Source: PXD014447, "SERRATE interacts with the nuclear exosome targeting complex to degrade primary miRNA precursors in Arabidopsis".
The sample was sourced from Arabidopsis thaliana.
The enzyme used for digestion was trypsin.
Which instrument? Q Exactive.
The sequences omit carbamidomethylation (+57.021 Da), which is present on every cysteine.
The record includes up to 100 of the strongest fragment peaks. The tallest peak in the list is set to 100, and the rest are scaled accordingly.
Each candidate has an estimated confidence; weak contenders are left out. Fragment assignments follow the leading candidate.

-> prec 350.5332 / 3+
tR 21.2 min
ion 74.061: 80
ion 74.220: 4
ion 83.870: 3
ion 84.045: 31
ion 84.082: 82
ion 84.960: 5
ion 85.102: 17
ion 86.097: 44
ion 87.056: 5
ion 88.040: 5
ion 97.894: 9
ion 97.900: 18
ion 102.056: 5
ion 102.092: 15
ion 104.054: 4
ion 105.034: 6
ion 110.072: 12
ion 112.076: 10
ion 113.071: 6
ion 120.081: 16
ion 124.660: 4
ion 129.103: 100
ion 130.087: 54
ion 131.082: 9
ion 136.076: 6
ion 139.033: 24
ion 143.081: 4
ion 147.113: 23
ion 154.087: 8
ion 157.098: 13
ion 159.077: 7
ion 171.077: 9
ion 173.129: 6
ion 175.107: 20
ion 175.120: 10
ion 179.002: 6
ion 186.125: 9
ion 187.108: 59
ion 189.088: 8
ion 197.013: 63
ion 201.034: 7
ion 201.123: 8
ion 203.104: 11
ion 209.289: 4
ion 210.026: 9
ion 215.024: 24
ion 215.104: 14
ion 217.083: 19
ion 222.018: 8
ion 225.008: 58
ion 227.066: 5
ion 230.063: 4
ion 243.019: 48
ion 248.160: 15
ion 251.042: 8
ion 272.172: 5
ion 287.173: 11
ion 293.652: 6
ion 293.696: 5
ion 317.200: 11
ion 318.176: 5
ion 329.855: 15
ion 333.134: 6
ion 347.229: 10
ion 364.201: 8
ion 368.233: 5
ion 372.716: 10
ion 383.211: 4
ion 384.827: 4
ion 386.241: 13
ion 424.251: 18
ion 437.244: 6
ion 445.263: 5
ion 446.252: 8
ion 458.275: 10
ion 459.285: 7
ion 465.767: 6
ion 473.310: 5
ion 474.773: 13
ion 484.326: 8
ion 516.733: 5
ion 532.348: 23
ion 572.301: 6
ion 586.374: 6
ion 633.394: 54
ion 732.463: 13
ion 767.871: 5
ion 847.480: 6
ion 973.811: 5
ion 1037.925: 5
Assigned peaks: y1 = 147.113; y1++ = 74.061; y2 = 248.160; y3 = 347.229; y5 = 532.348; y6 = 633.394; y6++ = 317.200; y7 = 732.463; y8 = 847.480; y8++ = 424.251; y9++ = 474.773; b2 = 203.104; y1-H2O = 129.103; y1-NH3 = 130.087; y9-H2O++ = 465.767; a2 = 175.107; int. TGK = 287.173; int. VTGK = 386.241; Imm-K-NH3 = 84.082; Imm-D = 88.040
Peptide: TTDVTGKVTK
Confidence: 0.99
Other possibilities: none in contention
Modified residues: none; Precursor mass error: +1.3 ppm; Share of listed intensity explained: 41%; Bonds covered: 8 of 9; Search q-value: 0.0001; Measured neutral mass: 1048.578 Da; Residues the ladder does not order: G6-K7